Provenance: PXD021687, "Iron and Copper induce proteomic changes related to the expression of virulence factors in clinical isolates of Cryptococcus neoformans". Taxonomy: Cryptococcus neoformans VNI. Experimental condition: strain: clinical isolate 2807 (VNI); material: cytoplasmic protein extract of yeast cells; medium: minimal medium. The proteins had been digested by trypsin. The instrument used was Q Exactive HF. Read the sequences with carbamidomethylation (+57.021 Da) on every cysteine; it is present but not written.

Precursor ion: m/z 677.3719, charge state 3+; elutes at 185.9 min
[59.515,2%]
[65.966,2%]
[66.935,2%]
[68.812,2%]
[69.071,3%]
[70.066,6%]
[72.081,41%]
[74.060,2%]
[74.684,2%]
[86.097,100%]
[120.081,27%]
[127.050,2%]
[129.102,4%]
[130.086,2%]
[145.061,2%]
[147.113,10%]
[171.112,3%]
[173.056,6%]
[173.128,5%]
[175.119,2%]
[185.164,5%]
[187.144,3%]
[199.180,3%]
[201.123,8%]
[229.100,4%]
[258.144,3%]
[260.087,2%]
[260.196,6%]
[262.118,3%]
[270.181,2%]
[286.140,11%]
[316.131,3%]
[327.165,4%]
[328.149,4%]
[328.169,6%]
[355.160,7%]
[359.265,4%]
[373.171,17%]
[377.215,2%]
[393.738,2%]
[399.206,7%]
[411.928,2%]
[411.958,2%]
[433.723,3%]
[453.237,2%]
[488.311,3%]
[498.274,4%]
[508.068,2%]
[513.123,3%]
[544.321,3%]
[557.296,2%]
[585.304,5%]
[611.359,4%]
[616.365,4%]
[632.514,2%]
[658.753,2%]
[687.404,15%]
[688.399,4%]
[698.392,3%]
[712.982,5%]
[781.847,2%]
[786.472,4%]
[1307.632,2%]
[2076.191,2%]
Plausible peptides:
1. GDLSPMVAVIGGFVAQEVLK (99%)
Mods: none
Molecular formula: C92H152N22O27S
Source protein: Ubiquitin-activating enzyme E1 1 (CNAG_00136, J9VE11)
Protein positions: 357-376
Cleavage: one end was not made by the enzyme
Residues the ladder does not order: G1-D2, P5-F13
Identified fragments:
147.113	y1
74.060	y1++
260.196	y2
359.265	y3
488.311	y4
616.365	y5
687.404	y6
786.472	y7
393.738	y7++
173.056	b2
286.140	b3
373.171	b4
129.102	y1-H2O
130.086	y1-NH3
355.160	b4-H2O
145.061	a2
258.144	a3
171.112	VA internal
173.128	LS-CO internal
201.123	LS internal
229.100	PM internal
262.118	GGF internal
270.181	VAV internal
316.131	SPM internal
328.169	PMV internal
399.206	PMVA internal
498.274	PMVAV internal
611.359	PMVAVI internal
70.066	P immonium
72.081	V immonium
86.097	L/I immonium
120.081	F immonium